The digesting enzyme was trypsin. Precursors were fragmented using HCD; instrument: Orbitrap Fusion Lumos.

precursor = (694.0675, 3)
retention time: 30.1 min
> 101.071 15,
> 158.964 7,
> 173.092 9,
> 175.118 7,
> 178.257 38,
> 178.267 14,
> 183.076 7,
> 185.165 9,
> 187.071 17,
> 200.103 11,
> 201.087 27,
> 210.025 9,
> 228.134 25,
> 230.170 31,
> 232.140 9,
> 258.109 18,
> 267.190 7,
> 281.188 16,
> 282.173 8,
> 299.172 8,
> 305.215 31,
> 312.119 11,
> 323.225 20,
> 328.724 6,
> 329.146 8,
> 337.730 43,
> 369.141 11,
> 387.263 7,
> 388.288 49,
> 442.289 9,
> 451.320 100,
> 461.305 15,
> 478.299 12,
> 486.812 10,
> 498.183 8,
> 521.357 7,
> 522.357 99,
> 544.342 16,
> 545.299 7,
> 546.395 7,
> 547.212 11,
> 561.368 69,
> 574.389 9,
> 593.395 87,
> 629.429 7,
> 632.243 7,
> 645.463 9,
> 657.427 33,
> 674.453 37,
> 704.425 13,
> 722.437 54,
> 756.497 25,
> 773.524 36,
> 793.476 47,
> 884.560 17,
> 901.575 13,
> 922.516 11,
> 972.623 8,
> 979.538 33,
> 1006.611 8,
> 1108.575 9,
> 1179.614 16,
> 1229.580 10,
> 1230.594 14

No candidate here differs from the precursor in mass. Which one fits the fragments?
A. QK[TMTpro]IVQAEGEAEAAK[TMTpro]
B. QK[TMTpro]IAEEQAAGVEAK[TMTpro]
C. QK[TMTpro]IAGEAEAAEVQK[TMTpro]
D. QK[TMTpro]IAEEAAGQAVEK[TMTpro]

Candidate A. Match counts for b and y ions: 18 for A, 6 for B, 5 for C and 5 for D.

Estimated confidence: 99%
What each peak is: 451.320 [y1]; 522.357 [y2]; 593.395 [y3]; 722.437 [y4]; 793.476 [y5]; 922.516 [y6]; 979.538 [y7]; 1108.575 [y8]; 1179.614 [y9]; 561.368 [b2]; 281.188 [b2 2+]; 674.453 [b3]; 337.730 [b3 2+]; 773.524 [b4]; 387.263 [b4 2+]; 901.575 [b5]; 972.623 [b6]; 486.812 [b6 2+]; 704.425 [y4-H2O]; 544.342 [b2-NH3]; 657.427 [b3-NH3]; 328.724 [b3-H2O 2+]; 756.497 [b4-NH3]; 884.560 [b5-NH3]; 442.289 [b5-H2O 2+]; 478.299 [b6-NH3 2+]; 101.071 [a1]; 173.092 [int. AE-CO]; 183.076 [int. AE-H2O]; 187.071 [int. EG]; 200.103 [int. QA]; 201.087 [int. AE]; 228.134 [int. VQ]; 258.109 [int. AEG]; 299.172 [int. VQA]; 329.146 [int. QAE]; 546.395 [int. K[TMTpro]I]; 645.463 [int. K[TMTpro]IV]; 305.215 [tag ion]